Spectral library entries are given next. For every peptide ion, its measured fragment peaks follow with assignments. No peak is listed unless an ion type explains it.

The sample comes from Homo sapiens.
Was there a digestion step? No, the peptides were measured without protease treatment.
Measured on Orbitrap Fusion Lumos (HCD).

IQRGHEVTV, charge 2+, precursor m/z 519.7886
	201.124	13 <y2-H2O>
	219.134	35 <y2>
	296.669	13 <b5++>
	352.186	3 <b6-H2O++>
	361.191	100 <b6++>
	398.252	3 <b3>
	401.720	3 <b7-H2O++>
	410.725	82 <b7++>
	452.244	42 <b8-H2O++>
	461.249	38 <b8++>
	510.784	16 <precursor-H2O++>
	592.332	22 <b5>
	693.378	3 <a6>
	721.374	47 <b6>
	792.447	5 <a7>
	797.427	5 <y7>
	820.443	36 <b7>
	921.495	3 <b8>
	925.489	5 <y8>
Probability: 0.99

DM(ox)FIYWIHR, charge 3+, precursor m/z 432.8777
	110.071	9 <immonium H>
	120.081	29 <immonium F>
	136.076	38 <immonium Y>
	156.593	10 <y2++>
	159.092	45 <immonium W>
	175.119	37 <y1>
	199.071	16 <b2-CH4SO>
	213.135	5 <y3++>
	233.165	46 <internal FI-CO>
	261.160	17 <internal FI>
	263.070	27 <b2>
	294.168	9 <y2-H2O>
	295.151	11 <y2-NH3>
	297.661	5 <y4-NH3++>
	306.174	9 <y4++>
	312.178	76 <y2>
	322.155	6 <internal YW-CO>
	346.139	7 <b3-CH4SO>
	350.150	9 <internal YW>
	387.705	18 <y5++>
	410.138	18 <b3>
	425.262	78 <y3>
	444.248	6 <y6++>
	459.224	7 <b4-CH4SO>
	523.221	6 <b4>
	611.342	63 <y4>
	622.287	9 <b5-CH4SO>
	774.405	100 <y5>
	808.367	5 <b6-CH4SO>
	887.489	8 <y6>
Probability: 0.99

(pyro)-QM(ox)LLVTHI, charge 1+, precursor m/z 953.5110
	110.071	20 <immonium H>
	201.123	9 <internal VT>
	211.119	8 <internal TH-CO>
	227.174	5 <internal LL>
	239.114	40 <internal TH>
	251.150	8 <y2-H2O>
	259.075	14 <b2>
	269.161	88 <y2>
	296.196	4 <internal LVT-H2O>
	314.207	4 <internal LVT>
	338.181	4 <internal VTH>
	344.163	13 <a3>
	352.199	8 <y3-H2O>
	370.208	63 <y3>
	372.159	74 <b3>
	421.245	24 <b4-CH4SO>
	451.265	5 <y4-H2O>
	457.247	16 <a4>
	469.276	20 <y4>
	485.243	40 <b4>
	520.312	9 <b5-CH4SO>
	582.362	6 <y5>
	584.309	9 <b5>
	621.361	19 <b6-CH4SO>
	685.360	13 <b6>
	758.421	12 <b7-CH4SO>
	804.404	6 <b7-H2O>
	822.421	5 <b7>
	889.514	100 <precursor-CH4SO>
	935.508	5 <precursor-H2O>
Probability: 0.99

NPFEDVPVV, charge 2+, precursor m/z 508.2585
	118.086	36 <y1>
	120.081	14 <immonium F>
	169.134	11 <internal VP-CO>
	195.076	4 <b2-NH3>
	197.129	12 <internal VP>
	212.103	4 <b2>
	314.207	6 <y3>
	359.172	4 <b3>
	374.171	4 <internal PFE>
	392.146	3 <internal FED>
	471.188	4 <b4-NH3>
	488.214	6 <b4>
	489.196	7 <internal PFED>
	585.230	5 <b5-H2O>
	586.216	5 <b5-NH3>
	588.268	7 <internal PFEDV>
	603.241	38 <b5>
	674.314	25 <a6>
	684.299	6 <b6-H2O>
	685.282	20 <b6-NH3>
	702.309	100 <b6>
	799.362	5 <b7>
Probability: 0.99

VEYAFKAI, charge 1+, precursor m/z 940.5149
	120.081	28 <immonium F>
	136.076	28 <immonium Y>
	191.118	6 <internal AF-CO>
	200.139	9 <internal KA>
	201.123	15 <a2>
	219.113	10 <internal AF>
	229.118	68 <b2>
	235.108	25 <internal YA>
	265.119	5 <internal EY-CO>
	276.170	76 <internal FK>
	293.111	6 <internal EY>
	331.234	46 <y3>
	346.139	6 <internal EYA-H2O>
	347.207	18 <internal AFK>
	364.150	29 <internal EYA>
	382.177	21 <internal YAF>
	392.181	100 <b3>
	418.245	10 <internal AFKA>
	435.223	18 <a4>
	463.218	60 <b4>
	478.300	16 <y4>
	511.219	18 <internal EYAF>
	582.292	18 <a5>
	610.289	16 <b5>
	712.407	10 <y6>
	738.382	7 <b6>
	781.427	9 <a7>
	791.410	25 <b7-H2O>
	809.420	63 <b7>
Probability: 0.98